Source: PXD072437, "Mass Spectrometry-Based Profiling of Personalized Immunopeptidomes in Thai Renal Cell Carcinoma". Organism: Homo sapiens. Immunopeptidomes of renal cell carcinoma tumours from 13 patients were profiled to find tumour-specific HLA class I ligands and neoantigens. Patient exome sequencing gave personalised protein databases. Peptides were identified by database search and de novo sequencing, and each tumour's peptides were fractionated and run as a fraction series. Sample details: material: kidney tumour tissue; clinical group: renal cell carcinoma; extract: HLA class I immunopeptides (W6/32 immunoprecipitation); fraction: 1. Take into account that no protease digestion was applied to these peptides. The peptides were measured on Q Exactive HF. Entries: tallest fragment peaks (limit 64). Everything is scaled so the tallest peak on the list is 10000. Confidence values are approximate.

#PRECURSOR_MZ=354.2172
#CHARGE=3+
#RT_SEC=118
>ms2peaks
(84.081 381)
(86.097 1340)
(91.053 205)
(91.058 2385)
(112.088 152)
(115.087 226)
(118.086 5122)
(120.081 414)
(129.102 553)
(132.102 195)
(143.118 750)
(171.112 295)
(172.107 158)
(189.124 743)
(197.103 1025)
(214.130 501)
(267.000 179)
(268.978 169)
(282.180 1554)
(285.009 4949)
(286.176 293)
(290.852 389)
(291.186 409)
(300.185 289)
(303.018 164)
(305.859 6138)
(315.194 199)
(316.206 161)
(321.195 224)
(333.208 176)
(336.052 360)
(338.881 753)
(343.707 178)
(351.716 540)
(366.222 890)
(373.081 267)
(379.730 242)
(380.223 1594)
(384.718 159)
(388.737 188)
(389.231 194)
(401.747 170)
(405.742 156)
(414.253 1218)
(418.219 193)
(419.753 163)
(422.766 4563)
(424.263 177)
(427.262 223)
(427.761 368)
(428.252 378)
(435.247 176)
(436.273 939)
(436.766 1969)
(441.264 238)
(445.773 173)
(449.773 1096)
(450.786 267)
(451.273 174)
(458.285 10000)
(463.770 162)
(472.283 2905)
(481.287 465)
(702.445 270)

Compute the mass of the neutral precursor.
The value is 1059.630 Da, the product of (m/z − 1.00728) and 3.

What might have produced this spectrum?
GRFGKRGLAV
ID confidence: very high, 99%

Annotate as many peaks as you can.
118.086 [y(1)] | 472.283 [b(9)²⁺] | 436.766 [b(8)²⁺] | 380.223 [b(7)²⁺] | 86.097 [Imm-L/I] | 197.103 [b(2)-NH3] | 189.124 [y(2)] | 351.716 [b(6)²⁺] | 214.130 [b(2)] | 120.081 [Imm-F] | 84.081 [Imm-K-NH3] | 428.252 [b(8)-NH3²⁺] | 427.761 [b(8)-H2O²⁺] | 171.112 [y(2)-H2O] | 418.219 [b(4)] | 424.263 [y(8)²⁺] | 463.770 [b(9)-NH3²⁺] | 112.088 [Imm-R-NH3]

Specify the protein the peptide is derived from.
ATP-dependent RNA helicase DDX19A (DDX19A, Q9NUU7), residues 430 to 439; number of other genes with the same peptide: 1.

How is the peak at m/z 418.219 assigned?
m/z 418.219 is identified as b(4), representing the first 4 residues (GRFG), charge 1+.

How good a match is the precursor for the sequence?
Theoretical m/z = 354.2173, thus error = -0.4 ppm.